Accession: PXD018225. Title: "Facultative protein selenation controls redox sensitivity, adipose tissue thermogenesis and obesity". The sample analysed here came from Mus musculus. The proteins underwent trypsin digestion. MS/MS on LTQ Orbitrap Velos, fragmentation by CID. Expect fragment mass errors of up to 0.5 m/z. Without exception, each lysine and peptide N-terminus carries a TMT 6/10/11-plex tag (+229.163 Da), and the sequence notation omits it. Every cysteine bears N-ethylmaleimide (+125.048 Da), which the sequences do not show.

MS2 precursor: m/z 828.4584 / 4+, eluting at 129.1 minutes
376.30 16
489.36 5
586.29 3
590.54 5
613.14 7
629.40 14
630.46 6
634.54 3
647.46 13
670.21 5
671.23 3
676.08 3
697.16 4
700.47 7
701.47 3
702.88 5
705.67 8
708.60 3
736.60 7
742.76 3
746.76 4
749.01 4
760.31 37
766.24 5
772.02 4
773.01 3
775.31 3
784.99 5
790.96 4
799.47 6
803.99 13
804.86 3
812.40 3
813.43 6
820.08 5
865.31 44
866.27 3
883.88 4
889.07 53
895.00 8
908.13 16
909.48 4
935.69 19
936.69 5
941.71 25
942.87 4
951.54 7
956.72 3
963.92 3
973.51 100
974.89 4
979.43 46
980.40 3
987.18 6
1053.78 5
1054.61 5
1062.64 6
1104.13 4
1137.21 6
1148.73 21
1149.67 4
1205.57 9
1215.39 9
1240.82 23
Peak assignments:
m/z 376.30: y1
m/z 489.36: y2
m/z 586.29: y3
m/z 1053.78: y16++
m/z 1205.57: b9
m/z 895.00: b14++
m/z 1215.39: b19++
m/z 705.67: y10++ or b4
Hits:
1. TLNFNAEGEPELLMLANWRPAQPLK [good]
Modified residues: only the fixed ones; Elemental formula: C145[13C]8H242N36[15N]2O41S; Precursor error: +2.9 ppm; Explained intensity: 9%